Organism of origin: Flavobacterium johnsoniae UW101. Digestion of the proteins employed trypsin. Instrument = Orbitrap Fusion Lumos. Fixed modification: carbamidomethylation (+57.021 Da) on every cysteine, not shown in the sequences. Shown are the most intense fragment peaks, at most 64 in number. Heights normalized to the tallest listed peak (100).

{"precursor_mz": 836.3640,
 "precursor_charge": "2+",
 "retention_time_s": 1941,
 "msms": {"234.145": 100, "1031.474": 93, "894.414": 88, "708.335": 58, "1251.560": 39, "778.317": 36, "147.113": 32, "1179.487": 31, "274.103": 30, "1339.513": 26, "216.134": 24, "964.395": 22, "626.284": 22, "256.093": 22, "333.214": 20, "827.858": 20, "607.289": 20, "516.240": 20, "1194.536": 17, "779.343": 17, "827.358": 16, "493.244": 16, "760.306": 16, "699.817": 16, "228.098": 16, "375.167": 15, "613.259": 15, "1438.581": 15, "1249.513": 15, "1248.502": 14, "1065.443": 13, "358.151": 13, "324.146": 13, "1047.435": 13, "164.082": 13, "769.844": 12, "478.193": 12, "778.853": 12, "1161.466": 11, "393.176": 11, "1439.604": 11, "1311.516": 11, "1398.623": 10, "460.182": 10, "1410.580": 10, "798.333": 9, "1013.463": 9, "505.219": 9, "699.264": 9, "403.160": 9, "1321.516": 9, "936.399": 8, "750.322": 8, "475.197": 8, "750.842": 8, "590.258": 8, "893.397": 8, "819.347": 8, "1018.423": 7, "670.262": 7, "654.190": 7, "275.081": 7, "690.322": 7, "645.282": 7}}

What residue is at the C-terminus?
Lysine [K].

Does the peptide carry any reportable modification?
Affirmative: deamidation on N1.

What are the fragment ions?
y1 at 147.113, y2 at 234.145, y3 at 333.214, y4 at 493.244, y5 at 607.289, y6 at 708.335, y7 at 894.414, y8 at 1031.474, y8^2 at 516.240, y9 at 1194.536, y10 at 1251.560, y10^2 at 626.284, y11 at 1398.623, y11^2 at 699.817, y13^2 at 778.853, b3 at 274.103, b5 at 478.193, b7 at 778.317, b8 at 964.395, b9 at 1065.443, b10 at 1179.487, b11 at 1339.513, b11^2 at 670.262, b12 at 1438.581, y2-H2O at 216.134, y6-H2O at 690.322, y8-H2O at 1013.463, y13-H2O^2 at 769.844, b3-H2O at 256.093, b4-H2O at 403.160, b5-H2O at 460.182, b7-H2O at 760.306, b9-H2O at 1047.435, b10-H2O at 1161.466, b11-H2O at 1321.516, a7 at 750.322, a8 at 936.399, a11 at 1311.516, parent-H2O^2 at 827.358, parent-NH3^2 at 827.858, int. NC at 275.081, int. HW at 324.146, int. GYH at 358.151, int. TNCV at 475.197, int. FGYH at 505.219

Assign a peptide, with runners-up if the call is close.
N[+0.9840]GTFGYHWTNCVSK
Confidence in the match: secure, 99%
Alternatives: n/a

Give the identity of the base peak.
Peak m/z 234.145 -> y2: the last 2 residues (SK), charge 1+.

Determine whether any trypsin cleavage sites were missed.
Missed sites: 0.